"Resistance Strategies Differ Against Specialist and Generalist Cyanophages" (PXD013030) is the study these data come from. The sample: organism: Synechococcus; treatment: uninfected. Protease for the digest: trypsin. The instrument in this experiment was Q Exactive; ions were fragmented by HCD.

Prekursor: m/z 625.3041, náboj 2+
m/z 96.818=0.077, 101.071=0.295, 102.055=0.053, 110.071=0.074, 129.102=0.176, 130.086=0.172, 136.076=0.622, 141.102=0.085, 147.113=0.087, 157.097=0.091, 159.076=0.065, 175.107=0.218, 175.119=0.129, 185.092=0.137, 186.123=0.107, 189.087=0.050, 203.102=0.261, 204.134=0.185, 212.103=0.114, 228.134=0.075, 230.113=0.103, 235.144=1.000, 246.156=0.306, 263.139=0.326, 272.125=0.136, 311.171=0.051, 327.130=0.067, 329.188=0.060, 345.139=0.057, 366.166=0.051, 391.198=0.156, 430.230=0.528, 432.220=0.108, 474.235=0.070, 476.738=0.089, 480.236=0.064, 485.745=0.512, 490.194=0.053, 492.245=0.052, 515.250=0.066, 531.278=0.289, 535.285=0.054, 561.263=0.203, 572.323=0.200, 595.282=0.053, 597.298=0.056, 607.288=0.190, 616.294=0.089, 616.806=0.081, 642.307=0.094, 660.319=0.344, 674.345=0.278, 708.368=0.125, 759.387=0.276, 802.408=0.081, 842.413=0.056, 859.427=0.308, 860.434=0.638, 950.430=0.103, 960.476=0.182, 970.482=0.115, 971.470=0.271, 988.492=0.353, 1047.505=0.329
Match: TTSTGQLEADAR
P(correct): 99%
Theoretical neutral mass: 1248.5946 Da
Precursor mass error: -0.8 ppm
Cleavages seen: 9 of 11
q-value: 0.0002
Order not shown by the fragments: A9-D10
Identified fragments: 175.119: y1, 246.156: y2, 432.220: y4, 561.263: y5, 674.345: y6, 802.408: y7, 859.427: y8, 960.476: y9, 1047.505: y10, 203.102: b2, 515.250: y10-H2O++, 185.092: b2-H2O, 272.125: b3-H2O, 175.107: a2, 616.294: parent-H2O++, 101.071: immonium Q, 102.055: immonium E
Likely also present: YVQTVETPEGK [z=2] - 147.113: y1, 204.134: y2, 263.139: b2, 391.198: b3, 430.230: y4, 492.245: b4, 531.278: y5, 660.319: y6, 759.387: y7, 860.434: y8, 988.492: y9